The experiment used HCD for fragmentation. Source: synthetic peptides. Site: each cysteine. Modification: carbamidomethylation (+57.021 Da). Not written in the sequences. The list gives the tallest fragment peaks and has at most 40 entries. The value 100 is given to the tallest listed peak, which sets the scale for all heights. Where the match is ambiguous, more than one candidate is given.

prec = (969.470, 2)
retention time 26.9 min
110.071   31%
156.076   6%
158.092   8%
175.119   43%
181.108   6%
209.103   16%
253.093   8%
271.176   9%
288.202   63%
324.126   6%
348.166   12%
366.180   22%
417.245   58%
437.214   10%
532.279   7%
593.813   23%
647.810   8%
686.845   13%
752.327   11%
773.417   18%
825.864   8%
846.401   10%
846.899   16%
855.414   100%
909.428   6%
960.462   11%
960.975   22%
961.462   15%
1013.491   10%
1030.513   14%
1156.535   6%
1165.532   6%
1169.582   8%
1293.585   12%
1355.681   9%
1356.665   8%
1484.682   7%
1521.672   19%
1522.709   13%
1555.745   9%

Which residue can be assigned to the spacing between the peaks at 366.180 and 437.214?
The observed gap, 71.034, agrees with the residue mass of alanine (A), 71.037.

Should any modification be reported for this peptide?
Modifications to report: none.

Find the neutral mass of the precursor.
The m/z less the proton mass (1.00728), all multiplied by 2, is 1936.925 Da.

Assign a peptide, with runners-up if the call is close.
LDHAEADRQELQDELR, secure, 99%

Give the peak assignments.
855.414 y14++; 288.202 y2; 417.245 y3; 175.119 y1; 110.071 Imm-H; 593.813 y9++; 366.180 b3; 1521.672 b13; 773.417 y6; 846.899 y14-NH3++; 209.103 HA internal; 1030.513 y8; 686.845 y11++; 348.166 b3-H2O; 960.462 precursor-H2O++; 752.327 b7; 437.214 b4; 846.401 y14-H2O++; 1013.491 y8-NH3; 1555.745 y13-NH3; 271.176 y2-NH3; 1169.582 y9-NH3; 253.093 DH internal; 825.864 b14++; 158.092 y1-NH3; 1484.682 y12-NH3; 532.279 y4; 181.108 HA-CO internal; 1165.532 b10

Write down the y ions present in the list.
y1, y2, y3, y4, y6, y8, y9, y11 and y14.

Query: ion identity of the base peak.
Peak m/z 855.414 -> y14++: the last 14 residues (HAEADRQELQDELR), charge 2+.

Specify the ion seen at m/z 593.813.
m/z 593.813 is identified as y9++, representing the last 9 residues (RQELQDELR), charge 2+.

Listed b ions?
b3, b4, b7, b10, b13 and b14.